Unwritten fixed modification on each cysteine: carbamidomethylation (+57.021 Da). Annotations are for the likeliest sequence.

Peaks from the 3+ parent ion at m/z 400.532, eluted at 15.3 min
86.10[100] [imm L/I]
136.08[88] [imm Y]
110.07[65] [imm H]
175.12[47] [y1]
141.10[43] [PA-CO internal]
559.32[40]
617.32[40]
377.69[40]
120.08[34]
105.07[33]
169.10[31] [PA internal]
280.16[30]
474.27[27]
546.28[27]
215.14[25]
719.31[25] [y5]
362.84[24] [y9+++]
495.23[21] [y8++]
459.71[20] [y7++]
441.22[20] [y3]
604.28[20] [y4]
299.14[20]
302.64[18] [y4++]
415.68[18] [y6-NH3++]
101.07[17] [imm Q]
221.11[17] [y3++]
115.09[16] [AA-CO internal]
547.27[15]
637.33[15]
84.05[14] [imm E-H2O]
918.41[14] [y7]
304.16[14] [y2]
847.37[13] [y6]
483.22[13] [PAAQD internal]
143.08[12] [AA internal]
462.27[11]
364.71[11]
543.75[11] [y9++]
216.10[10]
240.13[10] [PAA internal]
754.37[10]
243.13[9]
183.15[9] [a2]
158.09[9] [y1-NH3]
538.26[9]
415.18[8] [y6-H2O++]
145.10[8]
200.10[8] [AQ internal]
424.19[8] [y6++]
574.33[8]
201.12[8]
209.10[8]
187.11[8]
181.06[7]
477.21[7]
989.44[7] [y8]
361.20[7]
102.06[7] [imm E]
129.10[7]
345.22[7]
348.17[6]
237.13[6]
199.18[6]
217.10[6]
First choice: LPAAQDYHER
Estimated confidence: 99%
Not ruled out: none
PTMs: none
Formula: C52H78N16O17
Calculated mass: 1198.5731 Da
Intensity explained: 60%
Bond coverage: 9 of 9
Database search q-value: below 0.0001
Organism: Myxococcus xanthus
Observed mass: 1198.574 Da
Residues whose order the peaks leave open: none

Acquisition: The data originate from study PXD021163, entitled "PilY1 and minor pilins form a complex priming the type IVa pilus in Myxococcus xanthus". Sample species: Myxococcus xanthus DK 1622. The sample: strain: DK1622 derivative. The protease used was trypsin. What were the spectra measured on? Q Exactive.